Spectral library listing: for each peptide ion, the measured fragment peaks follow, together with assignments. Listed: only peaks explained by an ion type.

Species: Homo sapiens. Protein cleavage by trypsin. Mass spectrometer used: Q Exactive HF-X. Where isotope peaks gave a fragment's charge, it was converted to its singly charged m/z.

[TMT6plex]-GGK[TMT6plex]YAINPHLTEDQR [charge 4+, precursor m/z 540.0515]
110.071 20 imm. H
136.076 9 imm. Y
158.093 9 y1-NH3
175.119 29 y1
230.171 100 cleaved tag
286.152 8 y2-NH3
303.178 54 y2
648.296 13 y5
701.472 7 b3
761.381 18 y6
864.536 19 b4
898.439 7 y7
907.578 15 a5
935.574 60 b5
1020.662 15 a6
1048.658 40 b6
1134.702 12 a7
1162.701 93 b7
Posterior probability: 0.99